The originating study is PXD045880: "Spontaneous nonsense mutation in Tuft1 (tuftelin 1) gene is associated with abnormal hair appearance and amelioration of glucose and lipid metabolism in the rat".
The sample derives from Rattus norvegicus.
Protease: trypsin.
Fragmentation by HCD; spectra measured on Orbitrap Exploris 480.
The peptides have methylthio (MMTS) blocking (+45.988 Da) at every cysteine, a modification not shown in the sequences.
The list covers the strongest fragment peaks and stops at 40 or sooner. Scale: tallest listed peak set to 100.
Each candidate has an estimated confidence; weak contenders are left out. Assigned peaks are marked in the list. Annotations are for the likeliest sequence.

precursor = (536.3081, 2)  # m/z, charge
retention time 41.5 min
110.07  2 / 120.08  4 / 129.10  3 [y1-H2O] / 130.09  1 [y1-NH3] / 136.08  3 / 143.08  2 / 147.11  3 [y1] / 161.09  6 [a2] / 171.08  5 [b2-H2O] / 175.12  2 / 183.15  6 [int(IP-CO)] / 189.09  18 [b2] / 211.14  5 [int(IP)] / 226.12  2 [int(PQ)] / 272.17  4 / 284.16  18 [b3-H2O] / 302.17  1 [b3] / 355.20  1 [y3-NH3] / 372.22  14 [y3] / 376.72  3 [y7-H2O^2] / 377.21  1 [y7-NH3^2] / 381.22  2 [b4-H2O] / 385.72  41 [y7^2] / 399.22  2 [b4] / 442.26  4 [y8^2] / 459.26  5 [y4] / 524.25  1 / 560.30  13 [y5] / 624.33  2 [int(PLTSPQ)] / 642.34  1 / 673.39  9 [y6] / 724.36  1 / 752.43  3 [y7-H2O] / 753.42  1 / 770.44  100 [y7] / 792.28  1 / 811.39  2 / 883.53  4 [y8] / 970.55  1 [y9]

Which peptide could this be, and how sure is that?
TSIPLTSPQK (confidence 99%)